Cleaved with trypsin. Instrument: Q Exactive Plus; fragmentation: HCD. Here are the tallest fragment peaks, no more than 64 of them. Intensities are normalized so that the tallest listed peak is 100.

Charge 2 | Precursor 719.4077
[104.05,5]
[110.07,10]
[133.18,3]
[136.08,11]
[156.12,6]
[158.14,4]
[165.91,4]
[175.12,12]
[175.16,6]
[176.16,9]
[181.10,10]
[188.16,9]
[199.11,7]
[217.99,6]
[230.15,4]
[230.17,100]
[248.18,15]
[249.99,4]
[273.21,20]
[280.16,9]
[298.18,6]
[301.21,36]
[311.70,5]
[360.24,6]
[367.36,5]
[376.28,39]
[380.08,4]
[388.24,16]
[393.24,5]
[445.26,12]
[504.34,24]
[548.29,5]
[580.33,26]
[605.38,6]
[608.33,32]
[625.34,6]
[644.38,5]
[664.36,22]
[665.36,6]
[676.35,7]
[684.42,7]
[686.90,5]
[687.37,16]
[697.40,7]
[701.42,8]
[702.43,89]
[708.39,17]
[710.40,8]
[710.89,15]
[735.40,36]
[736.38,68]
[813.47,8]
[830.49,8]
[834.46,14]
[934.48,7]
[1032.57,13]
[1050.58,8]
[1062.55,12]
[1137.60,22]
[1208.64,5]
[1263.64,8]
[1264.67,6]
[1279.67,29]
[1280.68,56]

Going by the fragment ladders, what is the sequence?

The neutral mass calculated from the precursor m/z 719.4077 and charge 2+ is 1436.801 Da.

The y-ion series, read from the C-terminus, with a start of 19.018 (water plus a proton):
y1 376.28: +357.26 = K(+229.16)
y2 504.34: +128.06 = Q
y3 605.38: +101.04 = T
y4 702.43: +97.05 = P
y5 830.49: +128.06 = Q
y7 1050.58: +220.09 = a gap that could be G + Y
y8 1137.60: +87.02 = S
From: last y ion; to: whole peptide (MH+); difference: 300.21 = A with the terminal +229.16

b-ion ladder, read starting at the N-terminus, from a single proton (1.007):
b1 301.21: +300.20 = A with the terminal +229.16
b2 388.24: +87.03 = S
b3 445.26: +57.02 = G
b4 608.33: +163.07 = Y
b5 736.38: +128.05 = Q
b7 934.48: +198.10 = a gap that could be P + T
b8 1062.55: +128.07 = Q
Step from the last b ion to MH+ less water: 357.25 = K(+229.16)

The assignment is [TMT6plex]-ASGYQPTQK[TMT6plex], and calculation gives its mass as 1436.803 Da.

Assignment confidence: 0.99
Fragment assignments: 136.08 = Y immonium; 181.10 = int. PT-H2O; 199.11 = int. PT; 230.17 = intact tag; 273.21 = a1; 301.21 = b1; 360.24 = a2; 376.28 = y1; 388.24 = b2; 445.26 = b3; 504.34 = y2; 580.33 = a4; 605.38 = y3; 608.33 = b4; 684.42 = y4-H2O; 702.43 = y4; 708.39 = a5; 710.40 = precursor-H2O 2+; 710.89 = precursor-NH3 2+; 736.38 = b5; 813.47 = y5-NH3; 830.49 = y5; 934.48 = b7; 1032.57 = y7-H2O; 1050.58 = y7; 1062.55 = b8; 1137.60 = y8